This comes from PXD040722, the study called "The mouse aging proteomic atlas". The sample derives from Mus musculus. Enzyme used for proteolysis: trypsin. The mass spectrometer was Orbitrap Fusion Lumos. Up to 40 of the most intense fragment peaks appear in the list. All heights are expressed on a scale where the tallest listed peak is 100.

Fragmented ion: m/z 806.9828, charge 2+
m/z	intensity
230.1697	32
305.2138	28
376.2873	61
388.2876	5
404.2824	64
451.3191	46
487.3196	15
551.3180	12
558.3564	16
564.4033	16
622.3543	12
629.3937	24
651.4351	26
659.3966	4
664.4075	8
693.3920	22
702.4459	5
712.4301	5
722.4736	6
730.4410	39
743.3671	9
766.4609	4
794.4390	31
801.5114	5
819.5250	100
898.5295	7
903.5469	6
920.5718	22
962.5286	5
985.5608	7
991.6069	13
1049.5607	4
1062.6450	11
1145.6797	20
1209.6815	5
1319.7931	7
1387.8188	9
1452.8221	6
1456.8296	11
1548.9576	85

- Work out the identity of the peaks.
  451.32 (y1+ +K[TMTpro]); 564.40 (y2+ +L); 651.44 (y3+ +S); 722.47 (y4+ +A); 819.53 (y5+ +P); 920.57 (y6+ +T); 991.61 (y7+ +A); 1062.65 (y8+ +A); 1209.68 (y9+ +M[Oxidation]); 404.28 (b1+ +[TMTpro]-V); 551.32 (b2+ +M[Oxidation]); 622.35 (b3+ +A); 693.39 (b4+ +A); 794.44 (b5+ +T); 962.53 (b7+ +PA); 1049.56 (b8+ +S); 801.51 (y5-H2O+); 903.55 (y6-NH3+); 1145.68 (y9-CH4SO+); 487.32 (b2-CH4SO+); 558.36 (b3-CH4SO+); 629.39 (b4-CH4SO+); 730.44 (b5-CH4SO+); 898.53 (b7-CH4SO+); 985.56 (b8-CH4SO+); 376.29 (a1+); 305.21 (tag ion)

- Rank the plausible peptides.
  [TMTpro]-VM[Oxidation]AATPASLK[TMTpro] (confidence 0.99)

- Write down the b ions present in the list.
  b1, b2, b3, b4, b5, b7 and b8.